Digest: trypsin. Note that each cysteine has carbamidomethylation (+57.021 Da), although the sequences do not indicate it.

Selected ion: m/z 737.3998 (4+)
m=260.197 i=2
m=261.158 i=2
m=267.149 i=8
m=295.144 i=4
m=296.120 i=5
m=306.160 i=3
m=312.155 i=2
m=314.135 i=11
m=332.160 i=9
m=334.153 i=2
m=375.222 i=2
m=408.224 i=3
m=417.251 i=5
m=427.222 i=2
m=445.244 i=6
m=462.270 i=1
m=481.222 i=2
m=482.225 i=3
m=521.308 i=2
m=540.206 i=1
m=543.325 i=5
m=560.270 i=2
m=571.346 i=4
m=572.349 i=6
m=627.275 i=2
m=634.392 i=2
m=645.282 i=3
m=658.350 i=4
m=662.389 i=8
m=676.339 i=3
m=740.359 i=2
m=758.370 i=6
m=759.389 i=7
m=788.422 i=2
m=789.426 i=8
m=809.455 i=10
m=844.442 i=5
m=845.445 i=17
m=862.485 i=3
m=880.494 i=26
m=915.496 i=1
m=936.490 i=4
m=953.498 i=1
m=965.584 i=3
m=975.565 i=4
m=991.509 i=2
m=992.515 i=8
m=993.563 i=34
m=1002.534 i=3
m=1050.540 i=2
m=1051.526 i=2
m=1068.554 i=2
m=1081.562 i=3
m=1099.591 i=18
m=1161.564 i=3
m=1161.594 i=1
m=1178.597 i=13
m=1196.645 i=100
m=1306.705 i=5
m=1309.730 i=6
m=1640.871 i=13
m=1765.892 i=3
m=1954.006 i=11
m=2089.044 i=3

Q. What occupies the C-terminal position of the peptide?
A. K, lysine.

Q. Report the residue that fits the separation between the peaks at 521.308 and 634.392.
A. Here the gap is 113.084, a match for leucine or isoleucine (L/I) with its residue mass of 113.084.

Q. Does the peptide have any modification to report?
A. No, nothing to report.

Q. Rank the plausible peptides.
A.
#1 KGYLTVFALPTDPSFLPPSGSHLIFNK - 99%

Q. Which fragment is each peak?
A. 1196.65 [y11], 880.49 [b8], 1099.59 [y10], 1640.87 [y15], 314.14 [internal PTD], 1954.01 [y18], 809.46 [b7], 332.16 [b3-NH3], 662.39 [b6], 445.24 [b4-NH3], 1309.73 [y12], 1306.71 [b12], 975.57 [b9-H2O], 408.22 [y3], 862.49 [b8-H2O], 1002.53 [y9], 261.16 [y2], 521.31 [y4], 634.39 [y5], 427.22 [internal LPTD], 915.50 [y8], 462.27 [b4]
Likely co-fragmented peptide: FFWFGSEPVDLK, 2+, precursor 736.37. Ions: 260.20 [y2], 295.14 [b2], 375.22 [y3], 481.22 [b3], 571.35 [y5], 844.44 [y8], 991.51 [y9]